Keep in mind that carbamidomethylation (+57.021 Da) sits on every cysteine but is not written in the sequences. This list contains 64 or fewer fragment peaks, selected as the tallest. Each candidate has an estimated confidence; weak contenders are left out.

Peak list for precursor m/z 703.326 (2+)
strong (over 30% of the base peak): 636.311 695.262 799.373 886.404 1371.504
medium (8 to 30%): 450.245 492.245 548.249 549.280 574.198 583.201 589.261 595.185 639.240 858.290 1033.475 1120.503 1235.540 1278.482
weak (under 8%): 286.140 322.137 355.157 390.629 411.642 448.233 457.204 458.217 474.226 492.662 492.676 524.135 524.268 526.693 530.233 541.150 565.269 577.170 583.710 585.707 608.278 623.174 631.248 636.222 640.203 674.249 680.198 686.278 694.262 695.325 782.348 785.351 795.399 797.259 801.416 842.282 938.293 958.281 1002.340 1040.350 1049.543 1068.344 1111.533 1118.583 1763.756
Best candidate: GLDSFSYSTCIR (confidence 99%)
Modified residues: only the fixed ones
Explained intensity: 42%
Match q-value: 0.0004
Measured neutral mass: 1404.637 Da
Marked peaks: {"448.233": "y3", "549.280": "y4", "636.311": "y5", "799.373": "y6", "886.404": "y7", "1033.475": "y8", "1120.503": "y9", "1235.540": "y10", "286.140": "b3", "782.348": "y6-NH3", "355.157": "b4-H2O", "589.261": "b6-H2O", "322.137": "internal SFS"}

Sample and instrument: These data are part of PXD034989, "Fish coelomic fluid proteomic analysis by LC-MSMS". The enzyme used for digestion was trypsin. The spectra were recorded on timsTOF Pro.